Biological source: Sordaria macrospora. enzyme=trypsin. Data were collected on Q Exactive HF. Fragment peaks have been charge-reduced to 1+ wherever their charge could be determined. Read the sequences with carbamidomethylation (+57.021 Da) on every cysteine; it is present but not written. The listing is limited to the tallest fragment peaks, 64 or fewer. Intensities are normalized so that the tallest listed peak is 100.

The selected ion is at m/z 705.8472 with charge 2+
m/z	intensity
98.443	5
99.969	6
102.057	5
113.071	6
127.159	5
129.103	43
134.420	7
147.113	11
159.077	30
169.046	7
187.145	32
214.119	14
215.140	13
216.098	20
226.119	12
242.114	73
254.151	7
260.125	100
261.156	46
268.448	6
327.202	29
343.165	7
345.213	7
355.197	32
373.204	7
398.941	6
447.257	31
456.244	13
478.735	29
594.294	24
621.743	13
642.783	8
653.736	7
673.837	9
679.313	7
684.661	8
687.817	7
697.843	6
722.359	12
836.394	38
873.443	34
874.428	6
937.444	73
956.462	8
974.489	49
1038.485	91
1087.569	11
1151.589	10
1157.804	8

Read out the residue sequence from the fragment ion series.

Since the precursor at m/z 705.8472 has charge 2+, its neutral mass is 1409.680 Da.

Take water plus a proton (19.018) as the start and read the y series from the C-terminus:
y1 147.113: +128.095 = K
y2 261.156: +114.043 = N
y4 447.257: +186.101 = a gap that could be S + V
y5 594.294: +147.037 = M(+15.99)
y6 722.359: +128.065 = Q
y7 836.394: +114.035 = N
y8 937.444: +101.050 = T
y9 1038.485: +101.041 = T
From: last y ion; to: whole peptide (MH+); difference: 372.20 = an unassigned stretch

b ions in order from the N-terminus, measured from a proton (1.007):
b2 159.077: +158.070 = a gap that could be A + S, or G + T
b3 260.125: +101.048 = T
b4 373.204: +113.079 = L/I

From these steps alone: <158.070>TLTTNQM(+15.99)<186.101>NK. L = Leu or Ile.

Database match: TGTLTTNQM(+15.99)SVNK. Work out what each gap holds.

TG accounts for the 158.070 gap (calc. 158.069).
SV accounts for the 186.101 gap (calc. 186.100).
The peptide's calculated mass is 1409.682 Da.

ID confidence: 99%
Assigned peaks:
129.103,y1-18
147.113,y1
159.077,b2
187.145,int(TL-28)
214.119,int(VN)
215.140,int(TL)
216.098,int(TN)
242.114,b3-18
260.125,b3
261.156,y2
345.213,a4
355.197,b4-18
373.204,b4
447.257,y4
456.244,b5-18
594.294,y5
722.359,y6
836.394,y7
873.443,y8-64
937.444,y8
974.489,y9-64
1038.485,y9
1087.569,y10-64